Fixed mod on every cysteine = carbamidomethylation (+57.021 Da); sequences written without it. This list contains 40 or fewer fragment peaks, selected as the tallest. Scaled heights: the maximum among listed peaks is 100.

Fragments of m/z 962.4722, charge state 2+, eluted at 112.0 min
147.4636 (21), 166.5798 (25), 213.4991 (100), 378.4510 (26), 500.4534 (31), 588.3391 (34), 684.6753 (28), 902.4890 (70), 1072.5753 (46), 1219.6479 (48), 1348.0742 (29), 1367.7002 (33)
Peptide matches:
* DEGANAFFK(+42.01)GAWSNVLR (confidence 0.90)
Mods: acetylation on K9
Molecular formula: C87H126N24O26
Monoisotopic mass: 1922.9275 Da
Error: +1.2 ppm
Protein match: ADP/ATP translocase 1 (Slc25a4, P48962)
Position in protein: 264-280
Observed mass: 1922.930 Da
Stretches of unproven order: D1-F7, G10-W12, S13-R17
Peak identities:
m/z 588.3391: y5
m/z 902.4890: y8
m/z 1072.5753: y9
m/z 1219.6479: y10

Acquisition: The sample was obtained from Mus musculus. Sample conditions: strain: 3T3-L1; material: differentiating adipocyte cells; extract: acetyl-lysine peptide immunoaffinity enrichment. Enzyme used for proteolysis: trypsin. Tandem mass spectra were obtained on Q Exactive HF.